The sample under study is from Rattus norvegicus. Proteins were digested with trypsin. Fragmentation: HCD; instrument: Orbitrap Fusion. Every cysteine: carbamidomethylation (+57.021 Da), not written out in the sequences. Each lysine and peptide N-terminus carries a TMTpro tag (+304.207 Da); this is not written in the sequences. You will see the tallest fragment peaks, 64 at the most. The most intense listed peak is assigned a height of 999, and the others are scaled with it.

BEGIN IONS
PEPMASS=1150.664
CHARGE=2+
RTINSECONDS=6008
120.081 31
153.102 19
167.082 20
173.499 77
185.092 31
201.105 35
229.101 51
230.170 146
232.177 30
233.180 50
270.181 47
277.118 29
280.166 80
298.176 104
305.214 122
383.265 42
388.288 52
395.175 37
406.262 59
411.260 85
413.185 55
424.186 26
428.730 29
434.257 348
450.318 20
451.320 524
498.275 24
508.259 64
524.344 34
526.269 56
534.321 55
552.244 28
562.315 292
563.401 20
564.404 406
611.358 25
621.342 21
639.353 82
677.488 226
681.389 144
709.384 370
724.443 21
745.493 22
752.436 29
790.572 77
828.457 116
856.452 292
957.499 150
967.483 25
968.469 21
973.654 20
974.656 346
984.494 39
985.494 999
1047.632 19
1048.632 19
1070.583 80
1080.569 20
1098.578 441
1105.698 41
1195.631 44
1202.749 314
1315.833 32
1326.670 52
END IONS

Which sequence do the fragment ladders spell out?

The neutral mass of the precursor (m/z 1150.664, 2+) is 2299.313 Da.

Reading from the C-terminal end, the y series starts at water plus a proton (19.018):
y1 451.320: +432.302 = K(+304.21)
y2 564.404: +113.084 = L/I
y3 677.488: +113.084 = L/I
y4 790.572: +113.084 = L/I
y6 974.656: +184.084 = a mass that would fit P + S
y7 1105.698: +131.042 = M
y8 1202.749: +97.051 = P
y9 1315.833: +113.084 = L/I
Beyond the last y ion, up to the whole peptide (MH+): 984.49 = an open gap

Beginning at a proton (1.007), read the b ions from the N-terminus:
b1 434.257: +433.250 = E with the terminal +304.21
b2 562.315: +128.058 = Q
b3 709.384: +147.069 = F
b4 856.452: +147.068 = F
b5 985.494: +129.042 = E
b6 1098.578: +113.084 = L/I
b7 1195.631: +97.053 = P
b8 1326.670: +131.039 = M

That gives EQFFELPM[gap 184.084]LLLK; these steps do not settle the rest. L = Leu or Ile.

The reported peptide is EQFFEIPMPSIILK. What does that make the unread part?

184.084: PS, 184.085 by calculation
Its calculated mass is 2299.315 Da, and the precursor gives 2299.313.

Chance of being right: 99%
Ion assignments: imm F at 120.081 | PS-18 internal at 167.082 | PS internal at 185.092 | PM-28 internal at 201.105 | PM internal at 229.101 | FE internal at 277.118 | PSI-18 internal at 280.166 | PSI internal at 298.176 | intact tag at 305.214 | a1 at 406.262 | PSII internal at 411.260 | PMPS internal at 413.185 | FFE internal at 424.186 | b1 at 434.257 | y1 at 451.320 | PSIIL internal at 524.344 | PMPSI internal at 526.269 | a2 at 534.321 | QFFE internal at 552.244 | b2 at 562.315 | y2 at 564.404 | PMPSII internal at 639.353 | y3 at 677.488 | a3 at 681.389 | b3 at 709.384 | y4 at 790.572 | a4 at 828.457 | b4 at 856.452 | a5 at 957.499 | b5-18 at 967.483 | b5-17 at 968.469 | y6 at 974.656 | b5 at 985.494 | a6 at 1070.583 | b6-18 at 1080.569 | b6 at 1098.578 | y7 at 1105.698 | b7 at 1195.631 | y8 at 1202.749 | y9 at 1315.833 | b8 at 1326.670